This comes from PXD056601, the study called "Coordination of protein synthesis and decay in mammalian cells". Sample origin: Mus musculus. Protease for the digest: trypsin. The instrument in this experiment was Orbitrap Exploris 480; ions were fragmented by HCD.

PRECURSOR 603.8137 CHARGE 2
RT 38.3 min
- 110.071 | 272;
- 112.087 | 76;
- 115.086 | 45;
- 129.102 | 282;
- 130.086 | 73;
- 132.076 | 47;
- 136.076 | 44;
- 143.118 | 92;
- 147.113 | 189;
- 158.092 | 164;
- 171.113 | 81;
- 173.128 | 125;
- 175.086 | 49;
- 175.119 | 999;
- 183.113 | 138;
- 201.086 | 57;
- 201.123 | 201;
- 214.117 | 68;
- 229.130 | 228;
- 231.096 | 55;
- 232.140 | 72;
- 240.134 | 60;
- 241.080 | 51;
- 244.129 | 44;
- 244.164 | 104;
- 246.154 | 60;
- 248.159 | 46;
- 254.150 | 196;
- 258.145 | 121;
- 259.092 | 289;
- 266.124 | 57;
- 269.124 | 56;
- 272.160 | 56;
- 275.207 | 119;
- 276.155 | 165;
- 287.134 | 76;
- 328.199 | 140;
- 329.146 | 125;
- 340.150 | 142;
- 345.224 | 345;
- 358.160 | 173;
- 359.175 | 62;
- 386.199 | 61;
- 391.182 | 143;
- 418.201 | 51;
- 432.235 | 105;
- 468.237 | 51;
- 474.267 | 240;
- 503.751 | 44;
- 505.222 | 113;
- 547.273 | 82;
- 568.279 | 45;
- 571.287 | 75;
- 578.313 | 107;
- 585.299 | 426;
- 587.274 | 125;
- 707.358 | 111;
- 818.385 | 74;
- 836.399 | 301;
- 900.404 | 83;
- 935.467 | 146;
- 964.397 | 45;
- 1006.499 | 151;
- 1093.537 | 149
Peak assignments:
147.113 y1
275.207 y2
578.313 y5
707.358 y6
836.399 y7
935.467 y8
468.237 y8(2+)
1006.499 y9
503.751 y9(2+)
1093.537 y10
547.273 y10(2+)
201.123 b2
272.160 b3
129.102 y1-H2O
130.086 y1-NH3
818.385 y7-H2O
183.113 b2-H2O
254.150 b3-H2O
173.128 a2
244.164 a3
240.134 internal-SAV-H2O
258.145 internal-SAV
340.150 internal-VEE-H2O
358.160 internal-VEE
Candidates, best first:
1) LSAVEESTDKK	99%
Chemical formula: C50H87N13O21
Error: -0.9 ppm
Intensity explained: 37%
Bonds covered: 8 of 10
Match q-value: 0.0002
Source protein: Mixed lineage kinase domain-like protein (Mlkl, Q9D2Y4)
Position in protein: 461-471
Organism: Mus musculus
Residues whose order the peaks leave open: S7-D9